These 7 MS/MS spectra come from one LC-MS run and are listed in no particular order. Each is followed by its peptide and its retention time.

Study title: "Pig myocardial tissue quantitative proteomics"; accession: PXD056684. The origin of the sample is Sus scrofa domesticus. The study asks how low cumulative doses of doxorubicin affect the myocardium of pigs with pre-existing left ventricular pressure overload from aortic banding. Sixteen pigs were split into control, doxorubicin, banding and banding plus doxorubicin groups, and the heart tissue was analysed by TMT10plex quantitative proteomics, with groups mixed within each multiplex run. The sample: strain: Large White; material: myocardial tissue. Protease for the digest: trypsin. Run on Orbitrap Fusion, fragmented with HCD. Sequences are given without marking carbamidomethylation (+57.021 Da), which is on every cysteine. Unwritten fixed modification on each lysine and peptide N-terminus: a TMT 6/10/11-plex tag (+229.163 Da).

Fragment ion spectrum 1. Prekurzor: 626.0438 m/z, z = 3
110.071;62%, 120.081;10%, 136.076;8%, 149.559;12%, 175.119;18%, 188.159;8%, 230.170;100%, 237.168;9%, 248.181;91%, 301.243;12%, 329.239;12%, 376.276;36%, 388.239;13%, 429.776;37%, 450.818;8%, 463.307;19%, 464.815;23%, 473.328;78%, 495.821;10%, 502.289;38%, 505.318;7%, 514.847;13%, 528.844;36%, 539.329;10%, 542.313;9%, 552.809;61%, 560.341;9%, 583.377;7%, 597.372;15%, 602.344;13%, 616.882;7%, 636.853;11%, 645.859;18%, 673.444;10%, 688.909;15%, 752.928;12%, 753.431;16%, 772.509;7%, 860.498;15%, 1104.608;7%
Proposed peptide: VKGDMDVSLPK - high, 99%
Ion assignments:
110.071;62% "?", 120.081;10% "?", 136.076;8% "?", 149.559;12% "?", 175.119;18% "?", 188.159;8% "?", 230.170;100% "tag ion", 237.168;9% "y(2)++", 248.181;91% "?", 301.243;12% "a(1)", 329.239;12% "b(1)", 376.276;36% "y(1)", 388.239;13% "?", 429.776;37% "b(4)++", 450.818;8% "?", 463.307;19% "?", 464.815;23% "?", 473.328;78% "y(2)", 495.821;10% "?", 502.289;38% "?", 505.318;7% "?", 514.847;13% "?", 528.844;36% "?", 539.329;10% "?", 542.313;9% "?", 552.809;61% "b(6)++", 560.341;9% "?", 583.377;7% "?", 597.372;15% "?", 602.344;13% "b(7)++", 616.882;7% "?", 636.853;11% "b(8)-H2O++", 645.859;18% "b(8)++", 673.444;10% "y(4)", 688.909;15% "?", 752.928;12% "?", 753.431;16% "?", 772.509;7% "y(5)", 860.498;15% "?", 1104.608;7% "b(6)"
Retention time: 90.6 min

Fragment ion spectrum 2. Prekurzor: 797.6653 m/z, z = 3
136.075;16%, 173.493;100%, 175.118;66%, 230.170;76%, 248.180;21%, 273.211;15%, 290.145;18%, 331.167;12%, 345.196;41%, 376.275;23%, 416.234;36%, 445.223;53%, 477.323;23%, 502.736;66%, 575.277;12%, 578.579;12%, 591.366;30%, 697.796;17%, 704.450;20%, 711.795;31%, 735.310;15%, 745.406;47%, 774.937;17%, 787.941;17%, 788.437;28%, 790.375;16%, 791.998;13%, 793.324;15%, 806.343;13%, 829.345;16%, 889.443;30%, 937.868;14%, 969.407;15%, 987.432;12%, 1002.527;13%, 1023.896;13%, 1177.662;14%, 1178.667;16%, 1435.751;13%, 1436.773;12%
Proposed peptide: DCRLDDECEYACGVEDR - high, 99%
Ion assignments:
136.075;16% "immonium Y", 173.493;100% "?", 175.118;66% "y(1)", 230.170;76% "tag ion", 248.180;21% "?", 273.211;15% "?", 290.145;18% "y(2)", 331.167;12% "b(3)++", 345.196;41% "b(1)", 376.275;23% "?", 416.234;36% "?", 445.223;53% "b(5)++", 477.323;23% "?", 502.736;66% "b(6)++", 575.277;12% "y(5)", 578.579;12% "?", 591.366;30% "?", 697.796;17% "?", 704.450;20% "?", 711.795;31% "b(9)++", 735.310;15% "y(6)", 745.406;47% "?", 774.937;17% "?", 787.941;17% "?", 788.437;28% "?", 790.375;16% "?", 791.998;13% "?", 793.324;15% "b(10)++", 806.343;13% "y(7)", 829.345;16% "?", 889.443;30% "b(5)", 937.868;14% "?", 969.407;15% "y(8)", 987.432;12% "b(6)-NH3", 1002.527;13% "?", 1023.896;13% "y(16)++", 1177.662;14% "?", 1178.667;16% "?", 1435.751;13% "?", 1436.773;12% "?"
Apparently also in the isolation window: ADGSTEVINTK (2+, m/z 796.95): 376.275 y(1), 416.234 b(2), 477.323 y(2), 591.366 y(3), 704.450 y(4), 790.375 b(6), 1002.527 b(8), 1177.662 y(9)
Retention time: 51.7 min

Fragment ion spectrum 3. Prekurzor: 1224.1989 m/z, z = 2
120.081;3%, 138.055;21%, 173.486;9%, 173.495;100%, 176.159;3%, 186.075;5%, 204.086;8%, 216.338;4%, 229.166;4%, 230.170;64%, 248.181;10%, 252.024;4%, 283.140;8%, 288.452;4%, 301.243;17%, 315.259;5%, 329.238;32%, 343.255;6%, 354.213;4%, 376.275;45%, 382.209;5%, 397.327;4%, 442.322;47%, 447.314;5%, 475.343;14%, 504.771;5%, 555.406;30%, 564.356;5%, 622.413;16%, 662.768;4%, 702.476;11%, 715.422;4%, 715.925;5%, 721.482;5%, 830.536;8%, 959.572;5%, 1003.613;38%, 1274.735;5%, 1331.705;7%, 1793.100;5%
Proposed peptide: VLIFQEENEIPANVFVK - high, 99%
Ion assignments:
120.081;3% "immonium F", 138.055;21% "?", 173.486;9% "?", 173.495;100% "?", 176.159;3% "?", 186.075;5% "?", 204.086;8% "?", 216.338;4% "?", 229.166;4% "?", 230.170;64% "tag ion", 248.181;10% "?", 252.024;4% "?", 283.140;8% "int PAN", 288.452;4% "?", 301.243;17% "a(1)", 315.259;5% "?", 329.238;32% "b(1)", 343.255;6% "?", 354.213;4% "?", 376.275;45% "y(1)", 382.209;5% "int PANV", 397.327;4% "?", 442.322;47% "b(2)", 447.314;5% "?", 475.343;14% "y(2)", 504.771;5% "?", 555.406;30% "b(3)", 564.356;5% "?", 622.413;16% "y(3)", 662.768;4% "?", 702.476;11% "b(4)", 715.422;4% "?", 715.925;5% "?", 721.482;5% "y(4)", 830.536;8% "b(5)", 959.572;5% "b(6)", 1003.613;38% "y(7)", 1274.735;5% "?", 1331.705;7% "b(9)", 1793.100;5% "?"
Retention time: 250.3 min

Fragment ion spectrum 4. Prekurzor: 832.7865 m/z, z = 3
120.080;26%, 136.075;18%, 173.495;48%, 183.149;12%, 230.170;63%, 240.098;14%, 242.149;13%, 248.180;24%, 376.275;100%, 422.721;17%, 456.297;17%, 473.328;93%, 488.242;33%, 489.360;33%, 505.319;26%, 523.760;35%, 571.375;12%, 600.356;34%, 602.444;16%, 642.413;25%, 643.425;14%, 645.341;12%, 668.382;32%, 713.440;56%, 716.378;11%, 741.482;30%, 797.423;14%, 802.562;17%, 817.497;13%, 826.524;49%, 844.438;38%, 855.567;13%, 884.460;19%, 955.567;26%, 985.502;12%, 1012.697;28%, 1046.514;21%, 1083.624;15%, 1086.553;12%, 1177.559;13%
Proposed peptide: IQEIIEQLDVTTSEYEK - high, 99%
Ion assignments:
120.080;26% "?", 136.075;18% "immonium Y", 173.495;48% "?", 183.149;12% "?", 230.170;63% "tag ion", 240.098;14% "?", 242.149;13% "?", 248.180;24% "?", 376.275;100% "y(1)", 422.721;17% "?", 456.297;17% "?", 473.328;93% "?", 488.242;33% "?", 489.360;33% "?", 505.319;26% "y(2)", 523.760;35% "?", 571.375;12% "?", 600.356;34% "b(3)", 602.444;16% "?", 642.413;25% "?", 643.425;14% "?", 645.341;12% "?", 668.382;32% "y(3)", 713.440;56% "b(4)", 716.378;11% "?", 741.482;30% "?", 797.423;14% "y(4)", 802.562;17% "?", 817.497;13% "?", 826.524;49% "b(5)", 844.438;38% "?", 855.567;13% "?", 884.460;19% "y(5)", 955.567;26% "b(6)", 985.502;12% "y(6)", 1012.697;28% "?", 1046.514;21% "?", 1083.624;15% "b(7)", 1086.553;12% "y(7)", 1177.559;13% "?"
Retention time: 273.4 min

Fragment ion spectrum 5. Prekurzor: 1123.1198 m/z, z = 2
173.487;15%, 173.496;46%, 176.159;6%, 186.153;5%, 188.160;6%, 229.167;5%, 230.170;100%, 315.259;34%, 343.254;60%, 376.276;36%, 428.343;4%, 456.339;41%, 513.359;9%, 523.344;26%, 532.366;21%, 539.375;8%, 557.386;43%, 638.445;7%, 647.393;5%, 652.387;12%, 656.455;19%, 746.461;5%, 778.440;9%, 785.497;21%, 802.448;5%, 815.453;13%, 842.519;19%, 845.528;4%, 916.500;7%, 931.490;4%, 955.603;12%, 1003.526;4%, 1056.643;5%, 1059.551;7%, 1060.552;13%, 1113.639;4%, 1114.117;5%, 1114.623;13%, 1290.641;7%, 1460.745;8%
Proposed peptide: ILTVEGLTEGSTYEFK - high, 99%
Ion assignments:
173.487;15% "?", 173.496;46% "?", 176.159;6% "?", 186.153;5% "?", 188.160;6% "?", 229.167;5% "?", 230.170;100% "tag ion", 315.259;34% "a(1)", 343.254;60% "b(1)", 376.276;36% "y(1)", 428.343;4% "a(2)", 456.339;41% "b(2)", 513.359;9% "?", 523.344;26% "y(2)", 532.366;21% "?", 539.375;8% "b(3)-H2O", 557.386;43% "b(3)", 638.445;7% "b(4)-H2O", 647.393;5% "?", 652.387;12% "y(3)", 656.455;19% "b(4)", 746.461;5% "?", 778.440;9% "?", 785.497;21% "b(5)", 802.448;5% "?", 815.453;13% "y(4)", 842.519;19% "b(6)", 845.528;4% "?", 916.500;7% "y(5)", 931.490;4% "?", 955.603;12% "b(7)", 1003.526;4% "y(6)", 1056.643;5% "b(8)", 1059.551;7% "?", 1060.552;13% "y(7)", 1113.639;4% "?", 1114.117;5% "prec-H2O++", 1114.623;13% "prec-H2O++ M+1", 1290.641;7% "y(9)", 1460.745;8% "y(11)"
Retention time: 210.2 min

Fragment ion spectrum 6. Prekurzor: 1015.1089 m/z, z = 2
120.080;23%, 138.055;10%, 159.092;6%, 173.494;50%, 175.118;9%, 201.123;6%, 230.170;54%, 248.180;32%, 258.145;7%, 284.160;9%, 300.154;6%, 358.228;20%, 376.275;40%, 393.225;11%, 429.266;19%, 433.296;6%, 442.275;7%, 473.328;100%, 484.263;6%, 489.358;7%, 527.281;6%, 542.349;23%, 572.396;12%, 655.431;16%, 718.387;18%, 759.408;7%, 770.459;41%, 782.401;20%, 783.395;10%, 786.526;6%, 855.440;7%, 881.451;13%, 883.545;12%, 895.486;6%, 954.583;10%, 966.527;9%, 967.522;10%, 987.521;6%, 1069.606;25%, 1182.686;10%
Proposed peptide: QALLDLADLFQVPK - high, 99%
Ion assignments:
120.080;23% "immonium F", 138.055;10% "?", 159.092;6% "?", 173.494;50% "?", 175.118;9% "?", 201.123;6% "?", 230.170;54% "tag ion", 248.180;32% "?", 258.145;7% "?", 284.160;9% "?", 300.154;6% "int DLA", 358.228;20% "b(1)", 376.275;40% "y(1)", 393.225;11% "?", 429.266;19% "b(2)", 433.296;6% "?", 442.275;7% "?", 473.328;100% "y(2)", 484.263;6% "?", 489.358;7% "?", 527.281;6% "?", 542.349;23% "b(3)", 572.396;12% "y(3)", 655.431;16% "b(4)", 718.387;18% "?", 759.408;7% "?", 770.459;41% "b(5)", 782.401;20% "?", 783.395;10% "?", 786.526;6% "?", 855.440;7% "?", 881.451;13% "?", 883.545;12% "b(6)", 895.486;6% "?", 954.583;10% "b(7)", 966.527;9% "?", 967.522;10% "?", 987.521;6% "?", 1069.606;25% "b(8)", 1182.686;10% "b(9)"
Retention time: 306.0 min

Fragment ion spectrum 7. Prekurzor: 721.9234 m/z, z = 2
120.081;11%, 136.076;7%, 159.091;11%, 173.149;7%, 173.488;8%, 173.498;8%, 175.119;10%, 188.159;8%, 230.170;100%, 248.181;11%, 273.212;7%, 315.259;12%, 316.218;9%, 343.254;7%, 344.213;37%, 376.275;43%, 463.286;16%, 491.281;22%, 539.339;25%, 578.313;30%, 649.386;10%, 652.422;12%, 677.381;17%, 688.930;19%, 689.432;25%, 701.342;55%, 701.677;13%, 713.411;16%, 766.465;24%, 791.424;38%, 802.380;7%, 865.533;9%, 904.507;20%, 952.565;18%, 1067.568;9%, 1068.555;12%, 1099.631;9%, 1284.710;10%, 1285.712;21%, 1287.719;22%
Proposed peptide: NFSVNLYK - high, 99%
Ion assignments:
120.081;11% "immonium F", 136.076;7% "immonium Y", 159.091;11% "?", 173.149;7% "?", 173.488;8% "?", 173.498;8% "?", 175.119;10% "?", 188.159;8% "?", 230.170;100% "tag ion", 248.181;11% "?", 273.212;7% "?", 315.259;12% "?", 316.218;9% "a(1)", 343.254;7% "?", 344.213;37% "b(1)", 376.275;43% "y(1)", 463.286;16% "a(2)", 491.281;22% "b(2)", 539.339;25% "y(2)", 578.313;30% "b(3)", 649.386;10% "a(4)", 652.422;12% "y(3)", 677.381;17% "b(4)", 688.930;19% "?", 689.432;25% "?", 701.342;55% "?", 701.677;13% "?", 713.411;16% "prec-NH3++", 766.465;24% "y(4)", 791.424;38% "b(5)", 802.380;7% "?", 865.533;9% "y(5)", 904.507;20% "b(6)", 952.565;18% "y(6)", 1067.568;9% "b(7)", 1068.555;12% "?", 1099.631;9% "y(7)", 1284.710;10% "?", 1285.712;21% "?", 1287.719;22% "?"
Retention time: 111.4 min